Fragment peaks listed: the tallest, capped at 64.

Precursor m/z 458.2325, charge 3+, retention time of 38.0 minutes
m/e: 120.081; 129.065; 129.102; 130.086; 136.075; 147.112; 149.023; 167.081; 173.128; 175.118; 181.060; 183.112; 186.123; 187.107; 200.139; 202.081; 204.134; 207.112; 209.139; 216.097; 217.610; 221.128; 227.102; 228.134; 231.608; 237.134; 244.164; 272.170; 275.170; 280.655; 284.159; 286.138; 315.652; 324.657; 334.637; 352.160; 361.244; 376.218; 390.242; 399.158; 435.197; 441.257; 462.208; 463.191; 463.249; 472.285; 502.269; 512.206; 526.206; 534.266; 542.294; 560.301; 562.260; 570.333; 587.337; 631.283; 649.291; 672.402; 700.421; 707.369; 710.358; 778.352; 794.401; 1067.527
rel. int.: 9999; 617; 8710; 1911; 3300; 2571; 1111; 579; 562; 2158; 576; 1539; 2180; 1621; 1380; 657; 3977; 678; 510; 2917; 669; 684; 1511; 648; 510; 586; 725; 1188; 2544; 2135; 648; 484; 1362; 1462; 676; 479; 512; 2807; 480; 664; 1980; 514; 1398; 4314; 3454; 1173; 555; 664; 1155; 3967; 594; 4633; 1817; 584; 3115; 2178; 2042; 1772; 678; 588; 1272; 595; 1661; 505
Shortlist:
#1 QDVHVSFPSTAGK (high, 99%)
PTMs: none; Chemical formula: C60H93N17O20; Theoretical neutral mass: 1371.6783 Da; Error: -1.9 ppm; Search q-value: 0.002; Source protein: Dolichyl-diphosphooligosaccharide--protein glycosyltransferase subunit SWP1 (SWP1, Q02795); Position in protein: 23-35; Protein's organism: Saccharomyces cerevisiae; Precursor neutral mass: 1371.676 Da; Peptide ends: one end was not made by the enzyme
Peaks accounted for:
- 147.112: y1
- 204.134: y2
- 275.170: y3
- 376.218: y4
- 463.249: y5
- 560.301: y6
- 280.655: y6++
- 707.369: y7
- 794.401: y8
- 129.102: y1-H2O
- 130.086: y1-NH3
- 186.123: y2-H2O
- 187.107: y2-NH3
- 542.294: y6-H2O
- 462.208: b4-H2O
- 463.191: b4-NH3
- 231.608: b4-H2O++
- 562.260: b5-NH3
- 649.291: b6-NH3
- 324.657: b6-H2O++
- 216.097: a2
- 129.065: internal AG
- 209.139: internal VH-CO
- 237.134: internal VH
- 286.138: internal PST
- 352.160: internal DVH
- 120.081: imm F

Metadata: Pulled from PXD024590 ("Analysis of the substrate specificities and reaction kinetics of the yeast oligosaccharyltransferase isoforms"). The sample is from Saccharomyces cerevisiae. The sample: strain: BY4742 derivative; material: purified oligosaccharyltransferase complex; genotype: OST3 complex only (ost6 deletion, OST3 overexpression, OST4-1D4 tag); extract: tryptic peptides, EndoH deglycosylated. Enzyme used for proteolysis: trypsin. Acquisition: HCD on Q Exactive.